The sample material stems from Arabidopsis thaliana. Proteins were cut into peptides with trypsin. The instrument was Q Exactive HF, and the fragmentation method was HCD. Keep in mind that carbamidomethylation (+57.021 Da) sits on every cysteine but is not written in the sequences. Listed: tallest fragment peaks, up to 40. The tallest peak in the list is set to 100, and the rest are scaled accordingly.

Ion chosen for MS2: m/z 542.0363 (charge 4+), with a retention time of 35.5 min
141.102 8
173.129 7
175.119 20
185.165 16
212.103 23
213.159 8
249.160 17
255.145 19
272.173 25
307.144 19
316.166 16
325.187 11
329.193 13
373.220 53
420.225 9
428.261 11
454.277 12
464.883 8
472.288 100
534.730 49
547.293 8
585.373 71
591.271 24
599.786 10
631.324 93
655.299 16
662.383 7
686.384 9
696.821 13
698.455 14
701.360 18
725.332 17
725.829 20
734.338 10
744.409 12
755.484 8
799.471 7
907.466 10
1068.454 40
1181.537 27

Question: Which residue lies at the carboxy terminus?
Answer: Arginine, i.e. R.

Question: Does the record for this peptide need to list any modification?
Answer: No, none.

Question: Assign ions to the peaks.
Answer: 175.119 = y1 | 185.165 = internal-LV-28 | 213.159 = internal-LV | 255.145 = y2-17 | 272.173 = y2 | 373.220 = y3 | 454.277 = y4-18 | 472.288 = y4 | 534.730 = b8^2 | 585.373 = y5 | 591.271 = b9^2 | 655.299 = b10^2 | 686.384 = y12-18^2 | 696.821 = b11-18^2 | 698.455 = y6 | 725.332 = b12-18^2 | 725.829 = b12-17^2 | 734.338 = b12^2 | 755.484 = y7 | 1068.454 = b8 | 1181.537 = b9

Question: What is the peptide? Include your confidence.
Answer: {"LWHSHDYEIQTGLLVTPR": "99%"}

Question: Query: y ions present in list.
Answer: y1, y2, y3, y4, y5, y6 and y7.

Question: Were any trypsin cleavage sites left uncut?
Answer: Missed sites: 0.

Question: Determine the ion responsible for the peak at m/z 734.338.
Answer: The peak at m/z 734.338 is the ion b12^2, which here means the first 12 residues (LWHSHDYEIQTG), charge 2+.

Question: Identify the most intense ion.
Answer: The ion observed at m/z 472.288 is y4. It represents the last 4 residues (VTPR), charge 1+.